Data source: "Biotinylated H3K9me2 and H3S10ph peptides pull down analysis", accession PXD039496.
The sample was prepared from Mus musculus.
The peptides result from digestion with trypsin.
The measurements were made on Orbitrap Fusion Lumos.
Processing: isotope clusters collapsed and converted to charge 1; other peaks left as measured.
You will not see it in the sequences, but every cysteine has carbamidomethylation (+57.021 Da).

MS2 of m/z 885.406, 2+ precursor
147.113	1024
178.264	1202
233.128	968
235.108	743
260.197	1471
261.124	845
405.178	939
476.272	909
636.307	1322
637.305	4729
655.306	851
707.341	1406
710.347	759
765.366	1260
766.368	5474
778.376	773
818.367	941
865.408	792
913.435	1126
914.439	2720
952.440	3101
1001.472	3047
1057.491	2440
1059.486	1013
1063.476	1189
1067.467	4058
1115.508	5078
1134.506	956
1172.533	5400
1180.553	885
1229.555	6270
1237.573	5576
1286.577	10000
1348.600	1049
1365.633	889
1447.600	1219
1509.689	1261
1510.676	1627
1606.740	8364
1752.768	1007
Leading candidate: YPGSQGLDSSAACSEIK
Confidence in the match: near certain
Share of listed intensity explained: 41%
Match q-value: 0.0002
Taxon: Mus musculus
Neutral mass: 1768.797 Da
What each peak is: 147.113 [y1 +K] | 260.197 [y2 +I] | 476.272 [y4 +SE] | 636.307 [y5 +C] | 707.341 [y6 +A] | 778.376 [y7 +A] | 865.408 [y8 +S] | 952.440 [y9 +S] | 1067.467 [y10 +D] | 1180.553 [y11 +L] | 1237.573 [y12 +G] | 1365.633 [y13 +Q] | 1509.689 [y15 +GS] | 1606.740 [y16 +P] | 261.124 [b2 +YP] | 405.178 [b4 +GS] | 818.367 [b8] | 1063.476 [b11 +SSA] | 1134.506 [b12 +A] | 1348.600 [y13-NH3] | 233.128 [a2]